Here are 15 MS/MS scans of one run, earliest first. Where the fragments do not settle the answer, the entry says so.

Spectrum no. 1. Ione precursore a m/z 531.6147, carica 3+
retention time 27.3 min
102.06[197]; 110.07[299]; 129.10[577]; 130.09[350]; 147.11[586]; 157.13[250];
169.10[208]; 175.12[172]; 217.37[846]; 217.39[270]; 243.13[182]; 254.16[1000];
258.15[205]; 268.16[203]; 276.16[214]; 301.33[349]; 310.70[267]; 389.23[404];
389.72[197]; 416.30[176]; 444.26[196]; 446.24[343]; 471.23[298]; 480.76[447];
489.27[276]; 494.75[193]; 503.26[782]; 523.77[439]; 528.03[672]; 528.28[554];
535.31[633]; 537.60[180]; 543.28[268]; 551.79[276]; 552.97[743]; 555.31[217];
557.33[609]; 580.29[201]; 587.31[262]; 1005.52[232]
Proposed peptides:
1. IHQRIHTGENPYK: 0.25
2. DVRGHLENNPALEK at M+1: 0.10
Precursor neutral mass: 1591.822 Da
Peak identities (best match): 102.06 imm E; 110.07 imm H; 129.10 y(1)-H2O; 130.09 y(1)-NH3; 147.11 y(1); 268.16 b(4)++; 503.26 y(4)-H2O; 528.28 b(9)-NH3++; 535.31 b(4)

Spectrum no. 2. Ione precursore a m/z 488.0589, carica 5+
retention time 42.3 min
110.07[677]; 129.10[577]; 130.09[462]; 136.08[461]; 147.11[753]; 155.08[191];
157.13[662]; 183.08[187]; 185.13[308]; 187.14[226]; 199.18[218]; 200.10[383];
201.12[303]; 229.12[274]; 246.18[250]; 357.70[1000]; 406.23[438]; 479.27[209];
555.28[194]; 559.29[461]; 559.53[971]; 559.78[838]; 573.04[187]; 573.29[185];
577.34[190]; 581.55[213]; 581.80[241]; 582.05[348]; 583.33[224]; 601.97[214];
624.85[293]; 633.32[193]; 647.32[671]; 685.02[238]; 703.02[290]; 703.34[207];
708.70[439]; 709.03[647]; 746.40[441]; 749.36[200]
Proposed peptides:
1. LAQALHEMREQHDAQVRLYK: 0.90
Modifications: none; Bonds covered: 5 of 19; Protein: Lamin-B1 (Lmnb1, P14733); Precursor neutral mass: 2435.258 Da
Peak identities: 110.07 imm H; 129.10 y(1)-H2O; 130.09 y(1)-NH3; 136.08 imm Y; 147.11 y(1); 157.13 a(2); 185.13 b(2); 406.23 y(3)-NH3; 647.32 y(15)+++; 685.02 y(16)+++; 708.70 y(17)+++; 709.03 y(17)+++ M+1

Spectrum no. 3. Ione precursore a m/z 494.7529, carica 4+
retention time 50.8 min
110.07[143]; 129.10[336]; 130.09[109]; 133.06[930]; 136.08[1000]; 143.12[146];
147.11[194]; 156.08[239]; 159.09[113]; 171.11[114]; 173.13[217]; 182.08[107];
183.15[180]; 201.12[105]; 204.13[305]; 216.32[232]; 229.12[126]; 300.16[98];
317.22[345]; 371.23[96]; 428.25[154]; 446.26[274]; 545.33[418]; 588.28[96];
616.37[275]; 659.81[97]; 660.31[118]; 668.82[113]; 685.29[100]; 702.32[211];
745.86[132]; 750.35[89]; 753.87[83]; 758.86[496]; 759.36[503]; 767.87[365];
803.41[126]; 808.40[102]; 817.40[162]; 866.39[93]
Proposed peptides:
1. WQNVHFHRSGSPTVPIN: 0.90
Modifications: none; Bonds covered: 4 of 16; Precursor neutral mass: 1974.982 Da
Peak identities: 110.07 imm H; 133.06 y(1); 159.09 imm W; 229.12 y(2)-NH3; 588.28 b(9)-NH3++; 659.81 b(11)-H2O++; 660.31 b(11)-NH3++; 668.82 b(11)++; 758.86 b(13)-H2O++; 759.36 b(13)-NH3++; 767.87 b(13)++; 808.40 b(14)-H2O++; 817.40 b(14)++
Probable second peptide in the scan: KIENCNYAVELGK (3+), giving 147.11 y(1); 204.13 y(2); 317.22 y(3); 371.23 b(3); 446.26 y(4); 545.33 y(5); 616.37 y(6); 702.32 b(6)

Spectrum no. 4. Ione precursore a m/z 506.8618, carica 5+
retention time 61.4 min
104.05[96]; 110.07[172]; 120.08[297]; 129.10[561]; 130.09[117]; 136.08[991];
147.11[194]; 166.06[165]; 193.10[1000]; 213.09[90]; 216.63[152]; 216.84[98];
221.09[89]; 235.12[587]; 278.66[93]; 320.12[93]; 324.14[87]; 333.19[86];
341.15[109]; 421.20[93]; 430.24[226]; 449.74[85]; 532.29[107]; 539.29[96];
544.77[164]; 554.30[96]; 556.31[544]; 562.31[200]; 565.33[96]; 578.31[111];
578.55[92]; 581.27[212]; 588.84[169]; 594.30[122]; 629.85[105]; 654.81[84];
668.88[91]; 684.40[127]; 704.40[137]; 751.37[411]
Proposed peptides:
1. GYPHWPARVDEVPDGAVKPPTNK: 0.90
Modifications: none; Bonds covered: 6 of 22; Protein: PC4 and SFRS1-interacting protein (Psip1, Q99JF8); Precursor neutral mass: 2529.273 Da
Peak identities: 110.07 imm H; 129.10 y(1)-H2O; 130.09 y(1)-NH3; 136.08 imm Y; 147.11 y(1); 193.10 a(2); 213.09 internal-PD; 221.09 b(2); 235.12 internal-PH; 278.66 y(5)++; 324.14 internal-HW; 341.15 internal-PDGA; 421.20 internal-PHW; 539.29 internal-PARVD; 556.31 y(5); 562.31 y(11)++; 654.81 b(11)++; 684.40 y(6)

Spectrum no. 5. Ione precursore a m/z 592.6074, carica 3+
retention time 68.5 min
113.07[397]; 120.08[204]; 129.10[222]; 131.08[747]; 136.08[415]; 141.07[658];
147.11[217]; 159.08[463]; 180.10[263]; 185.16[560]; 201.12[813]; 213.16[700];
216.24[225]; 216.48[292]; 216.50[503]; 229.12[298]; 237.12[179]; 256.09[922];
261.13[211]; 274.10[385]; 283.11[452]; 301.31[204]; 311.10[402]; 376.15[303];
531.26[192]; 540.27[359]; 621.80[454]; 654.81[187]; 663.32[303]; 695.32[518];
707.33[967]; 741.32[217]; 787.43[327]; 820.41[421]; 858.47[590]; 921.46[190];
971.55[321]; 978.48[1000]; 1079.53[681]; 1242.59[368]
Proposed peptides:
1. GTDIM(ox)YTGTLDCWRK: 0.99
Modifications: oxidation on M5; Bonds covered: 10 of 14; Protein: ADP/ATP translocase 2 (Slc25a5, P51881); Precursor neutral mass: 1774.800 Da
Peak identities: 129.10 y(1)-H2O; 131.08 a(2); 136.08 imm Y; 141.07 b(2)-H2O; 147.11 y(1); 159.08 b(2); 201.12 internal-DI-CO; 229.12 internal-DI; 256.09 b(3)-H2O; 261.13 internal-IM(ox); 274.10 b(3); 283.11 internal-M(ox)Y-CO; 311.10 internal-M(ox)Y; 376.15 internal-DIM(ox); 531.26 y(9)-H2O++; 540.27 y(9)++; 621.80 y(10)++; 663.32 y(11)-CH4SO++; 695.32 y(11)++; 707.33 y(5); 820.41 y(6); 921.46 y(7); 978.48 y(8); 1079.53 y(9); 1242.59 y(10)

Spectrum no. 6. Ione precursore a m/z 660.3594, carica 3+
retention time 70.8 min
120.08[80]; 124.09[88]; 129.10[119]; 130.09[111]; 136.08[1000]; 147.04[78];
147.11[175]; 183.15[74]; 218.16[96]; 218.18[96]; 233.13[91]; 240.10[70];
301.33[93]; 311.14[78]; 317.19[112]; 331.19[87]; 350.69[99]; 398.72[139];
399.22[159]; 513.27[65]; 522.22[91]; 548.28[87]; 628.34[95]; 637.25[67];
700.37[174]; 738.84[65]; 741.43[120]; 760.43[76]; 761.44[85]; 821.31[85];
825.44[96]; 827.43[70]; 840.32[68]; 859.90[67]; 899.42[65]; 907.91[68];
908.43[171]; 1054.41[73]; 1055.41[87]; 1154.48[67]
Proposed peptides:
1. TRAADLLVNPLDPRNADK: 0.90
Modifications: none; Bonds covered: 5 of 17; Protein: SRSF protein kinase 2 (Srpk2, O54781); Precursor neutral mass: 1978.056 Da
Peak identities: 129.10 y(1)-H2O; 130.09 y(1)-NH3; 147.11 y(1); 350.69 y(6)++; 513.27 y(9)++; 628.34 b(6); 700.37 y(6); 741.43 b(7)

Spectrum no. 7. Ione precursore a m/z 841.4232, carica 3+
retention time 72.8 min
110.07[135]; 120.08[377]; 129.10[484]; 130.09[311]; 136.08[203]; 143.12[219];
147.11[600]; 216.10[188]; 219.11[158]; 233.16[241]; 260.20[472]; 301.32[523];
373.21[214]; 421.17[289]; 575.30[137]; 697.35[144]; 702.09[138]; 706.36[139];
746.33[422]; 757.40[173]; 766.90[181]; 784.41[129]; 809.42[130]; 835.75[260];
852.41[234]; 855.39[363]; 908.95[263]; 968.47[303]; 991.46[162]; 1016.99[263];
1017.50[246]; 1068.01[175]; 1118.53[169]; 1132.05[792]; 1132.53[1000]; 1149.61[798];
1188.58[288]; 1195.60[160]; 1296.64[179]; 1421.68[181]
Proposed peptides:
1. WRVEYQEDRNDLVISETELK: 0.90
Modifications: none; Bonds covered: 7 of 19; Protein: Adenylyl cyclase-associated protein 2 (Cap2, Q9CYT6); Precursor neutral mass: 2521.248 Da
Peak identities: 129.10 y(1)-H2O; 130.09 y(1)-NH3; 136.08 imm Y; 147.11 y(1); 260.20 y(2); 421.17 internal-EYQ; 706.36 y(6); 746.33 b(11)++; 757.40 y(13)-H2O++; 835.75 precursor-NH3+++; 852.41 b(13)++; 908.95 b(14)++; 991.46 b(7); 1016.99 b(16)++; 1132.05 b(18)++; 1188.58 b(19)++

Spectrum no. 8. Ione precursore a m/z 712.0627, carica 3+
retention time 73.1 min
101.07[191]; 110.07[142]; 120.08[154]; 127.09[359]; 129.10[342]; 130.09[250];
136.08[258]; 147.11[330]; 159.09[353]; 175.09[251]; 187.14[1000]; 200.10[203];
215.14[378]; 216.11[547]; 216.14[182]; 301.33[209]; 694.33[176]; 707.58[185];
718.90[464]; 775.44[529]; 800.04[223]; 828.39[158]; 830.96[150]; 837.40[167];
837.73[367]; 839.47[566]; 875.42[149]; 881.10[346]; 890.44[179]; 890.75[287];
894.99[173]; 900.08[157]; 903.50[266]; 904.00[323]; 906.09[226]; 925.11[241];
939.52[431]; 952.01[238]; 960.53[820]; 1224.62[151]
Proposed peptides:
1. TLNQQLTNHIRESLPTLR: 0.90
Modifications: none; Bonds covered: 5 of 17; Protein: Dynamin-2 (Dnm2, P39054); Precursor neutral mass: 2133.166 Da
Peak identities: 101.07 imm Q; 110.07 imm H; 187.14 a(2); 215.14 b(2); 718.90 y(12)++; 775.44 y(13)++; 830.96 y(14)-NH3++; 839.47 y(14)++; 894.99 y(15)-NH3++; 903.50 y(15)++; 904.00 y(15)++ M+1; 952.01 y(16)-NH3++; 960.53 y(16)++

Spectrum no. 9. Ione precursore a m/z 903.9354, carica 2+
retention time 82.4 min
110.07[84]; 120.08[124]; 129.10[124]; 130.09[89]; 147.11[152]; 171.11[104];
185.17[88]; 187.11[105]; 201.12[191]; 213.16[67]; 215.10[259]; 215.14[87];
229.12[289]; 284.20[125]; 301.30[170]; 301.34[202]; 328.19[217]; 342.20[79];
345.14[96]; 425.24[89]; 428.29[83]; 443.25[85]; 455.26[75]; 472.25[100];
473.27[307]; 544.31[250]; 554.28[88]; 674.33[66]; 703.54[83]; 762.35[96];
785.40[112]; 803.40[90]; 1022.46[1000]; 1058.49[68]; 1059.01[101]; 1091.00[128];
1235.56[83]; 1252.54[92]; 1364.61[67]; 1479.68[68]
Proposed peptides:
1. DLLTENVPYCDAPTQK: 0.99
Modifications: none; Bonds covered: 9 of 15; Protein: Complex III assembly factor LYRM7 (Lyrm7, Q9DA03); Precursor neutral mass: 1805.856 Da
Peak identities: 129.10 y(1)-H2O; 130.09 y(1)-NH3; 147.11 y(1); 201.12 a(2); 215.14 internal-LT; 229.12 b(2); 342.20 b(3); 345.14 internal-TEN; 425.24 b(4)-H2O; 443.25 b(4); 455.26 y(4)-H2O; 473.27 y(4); 544.31 y(5); 554.28 b(5)-H2O; 762.35 y(7); 785.40 b(7); 1022.46 y(9); 1235.56 y(11); 1364.61 y(12)

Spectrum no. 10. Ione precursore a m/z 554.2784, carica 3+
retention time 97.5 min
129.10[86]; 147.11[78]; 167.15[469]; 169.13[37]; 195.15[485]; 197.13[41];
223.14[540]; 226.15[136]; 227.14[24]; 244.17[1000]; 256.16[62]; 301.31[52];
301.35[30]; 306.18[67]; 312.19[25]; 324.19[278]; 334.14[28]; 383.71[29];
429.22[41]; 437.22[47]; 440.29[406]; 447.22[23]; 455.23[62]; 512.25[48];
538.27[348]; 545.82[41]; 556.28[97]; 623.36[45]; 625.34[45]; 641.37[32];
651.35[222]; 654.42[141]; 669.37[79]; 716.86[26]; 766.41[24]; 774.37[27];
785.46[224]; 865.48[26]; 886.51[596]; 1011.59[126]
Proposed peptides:
1. LDDAWDLLREATDK: 0.60
Precursor neutral mass: 1659.813 Da
Peak identities: 129.10 y(1)-H2O; 147.11 y(1); 716.86 y(12)++; 774.37 y(13)++

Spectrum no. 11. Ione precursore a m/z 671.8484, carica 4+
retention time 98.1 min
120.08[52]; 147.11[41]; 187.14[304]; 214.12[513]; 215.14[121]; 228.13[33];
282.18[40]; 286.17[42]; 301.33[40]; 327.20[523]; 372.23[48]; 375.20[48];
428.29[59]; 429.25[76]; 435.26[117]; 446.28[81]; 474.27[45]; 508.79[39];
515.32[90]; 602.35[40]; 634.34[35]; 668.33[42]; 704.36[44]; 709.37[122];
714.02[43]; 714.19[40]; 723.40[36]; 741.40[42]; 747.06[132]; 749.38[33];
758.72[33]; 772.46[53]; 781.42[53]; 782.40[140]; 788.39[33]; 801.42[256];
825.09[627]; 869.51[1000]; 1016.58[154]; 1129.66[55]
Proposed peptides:
1. VQRAVCMLSNTTAIAEAWARLDHK: 0.60
Precursor neutral mass: 2683.364 Da
Peak identities: 147.11 y(1); 228.13 b(2); 741.40 y(13)++; 788.39 b(7)
Probable second peptide in the scan: VNLFPGLSPSALK (2+), giving 214.12 b(2); 327.20 b(3); 474.27 b(4); 515.32 y(5); 602.35 y(6); 772.46 y(8); 869.51 y(9); 1016.58 y(10); 1129.66 y(11)

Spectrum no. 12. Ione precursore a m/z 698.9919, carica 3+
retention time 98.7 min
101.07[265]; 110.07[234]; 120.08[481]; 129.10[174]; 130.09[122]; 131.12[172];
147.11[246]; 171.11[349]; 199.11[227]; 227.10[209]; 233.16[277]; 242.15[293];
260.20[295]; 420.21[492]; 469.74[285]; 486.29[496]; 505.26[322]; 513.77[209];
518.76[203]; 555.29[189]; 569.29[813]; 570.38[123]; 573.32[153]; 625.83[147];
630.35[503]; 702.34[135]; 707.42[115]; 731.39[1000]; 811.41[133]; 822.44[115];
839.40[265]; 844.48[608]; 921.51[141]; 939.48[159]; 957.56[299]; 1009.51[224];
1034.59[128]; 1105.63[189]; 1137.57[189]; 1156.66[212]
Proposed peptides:
1. FIQDSIFGLCPHMTEDNK: 0.60
Precursor neutral mass: 2093.954 Da
Peak identities: 101.07 imm Q; 110.07 imm H; 120.08 imm F; 129.10 y(1)-H2O; 130.09 y(1)-NH3; 147.11 y(1); 233.16 a(2)
Probable second peptide in the scan: TPFQVEHVAQLLTGSPELK (3+), giving 199.11 b(2); 260.20 y(2); 486.29 y(4); 573.32 y(5); 630.35 y(6); 702.34 b(6); 731.39 y(7); 839.40 b(7); 844.48 y(8); 957.56 y(9); 1009.51 b(9); 1137.57 b(10); 1156.66 y(11)

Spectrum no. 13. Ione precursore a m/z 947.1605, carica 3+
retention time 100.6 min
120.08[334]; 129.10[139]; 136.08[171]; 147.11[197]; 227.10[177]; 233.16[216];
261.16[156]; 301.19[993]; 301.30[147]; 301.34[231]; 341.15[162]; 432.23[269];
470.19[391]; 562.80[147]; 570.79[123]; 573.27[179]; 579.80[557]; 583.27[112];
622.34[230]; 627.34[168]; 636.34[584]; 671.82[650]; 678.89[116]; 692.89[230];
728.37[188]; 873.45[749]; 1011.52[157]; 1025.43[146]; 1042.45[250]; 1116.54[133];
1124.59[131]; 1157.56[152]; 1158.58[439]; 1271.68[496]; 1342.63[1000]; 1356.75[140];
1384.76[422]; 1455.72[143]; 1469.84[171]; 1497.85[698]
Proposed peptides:
1. FLGSGPRSGLGELILPENEPGSSIMPGK: 0.90
Modifications: none; Bonds covered: 10 of 27; Protein: Fumarate hydratase, mitochondrial (Fh, P97807); Precursor neutral mass: 2838.460 Da
Peak identities: 120.08 imm F; 129.10 y(1)-H2O; 147.11 y(1); 227.10 internal-PE; 233.16 a(2); 261.16 b(2); 301.19 y(3); 341.15 internal-PEN; 432.23 y(4); 470.19 internal-PENE; 570.79 b(12)-H2O++; 573.27 internal-PGSSIM; 579.80 b(12)++; 627.34 b(13)-H2O++; 636.34 b(13)++; 671.82 y(13)++; 692.89 b(14)++; 728.37 y(14)++; 873.45 y(9); 1116.54 y(11); 1158.58 b(12); 1271.68 b(13); 1342.63 y(13); 1384.76 b(14); 1455.72 y(14); 1469.84 a(15); 1497.85 b(15)

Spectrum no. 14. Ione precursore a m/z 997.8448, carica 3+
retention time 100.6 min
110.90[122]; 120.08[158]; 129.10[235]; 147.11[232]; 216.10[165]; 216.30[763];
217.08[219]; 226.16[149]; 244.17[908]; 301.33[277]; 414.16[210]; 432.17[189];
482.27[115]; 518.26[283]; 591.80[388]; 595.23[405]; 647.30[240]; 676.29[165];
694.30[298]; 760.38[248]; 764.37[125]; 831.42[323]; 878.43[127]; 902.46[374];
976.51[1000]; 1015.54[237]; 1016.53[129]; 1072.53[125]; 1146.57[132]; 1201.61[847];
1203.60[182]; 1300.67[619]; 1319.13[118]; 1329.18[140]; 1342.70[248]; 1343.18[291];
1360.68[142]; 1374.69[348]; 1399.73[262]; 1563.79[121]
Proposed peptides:
1. LRPDRVAMQDATAQMAM(ox)LQFISSGLPK: 0.55
Precursor neutral mass: 2990.513 Da
Peak identities: 120.08 imm F; 129.10 y(1)-H2O; 147.11 y(1); 226.16 y(2)-H2O; 244.17 y(2); 482.27 b(4); 591.80 b(10)++; 878.43 b(16)++; 976.51 precursor-CH4SO+++; 1072.53 b(19)++; 1374.69 b(25)++
Probable second peptide in the scan: DTSQYVVGELAALENEQK (2+), giving 217.08 b(2); 432.17 b(4); 518.26 y(4); 595.23 b(5); 647.30 y(5); 694.30 b(6); 760.38 y(6); 831.42 y(7); 902.46 y(8); 1015.54 y(9); 1201.61 y(11); 1300.67 y(12); 1399.73 y(13)

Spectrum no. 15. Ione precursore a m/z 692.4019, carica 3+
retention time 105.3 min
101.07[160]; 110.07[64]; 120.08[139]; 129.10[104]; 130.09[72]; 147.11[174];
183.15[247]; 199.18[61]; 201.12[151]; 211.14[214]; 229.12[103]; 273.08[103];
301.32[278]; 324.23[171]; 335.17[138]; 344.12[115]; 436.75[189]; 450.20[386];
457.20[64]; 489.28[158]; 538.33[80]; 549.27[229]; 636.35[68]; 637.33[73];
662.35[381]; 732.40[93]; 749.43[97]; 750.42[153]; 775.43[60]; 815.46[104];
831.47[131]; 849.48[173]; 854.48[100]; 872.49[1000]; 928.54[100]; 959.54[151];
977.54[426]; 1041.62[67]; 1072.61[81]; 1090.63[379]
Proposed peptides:
1. LVFLGLDNAGKTTLLQMLK: 0.35
Precursor neutral mass: 2074.184 Da
Peak identities: 101.07 imm Q; 120.08 imm F; 129.10 y(1)-H2O; 130.09 y(1)-NH3; 147.11 y(1); 538.33 y(9)++; 849.48 y(16)-H2O++; 854.48 b(8)-H2O; 872.49 b(8)

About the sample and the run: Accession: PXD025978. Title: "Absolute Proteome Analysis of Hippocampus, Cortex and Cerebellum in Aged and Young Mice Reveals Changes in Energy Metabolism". Source organism: Mus musculus. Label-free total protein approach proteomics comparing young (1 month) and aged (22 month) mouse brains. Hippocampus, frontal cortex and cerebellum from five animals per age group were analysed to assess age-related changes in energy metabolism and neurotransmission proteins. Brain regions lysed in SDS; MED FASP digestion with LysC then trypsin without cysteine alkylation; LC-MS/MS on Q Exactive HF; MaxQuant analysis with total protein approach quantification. Recorded for this sample: strain: C57BL/10J; extract: SDS lysate, MED FASP LysC and trypsin digest. The proteins had been digested by trypsin. Mass spectrometer Q Exactive HF, fragmentation HCD.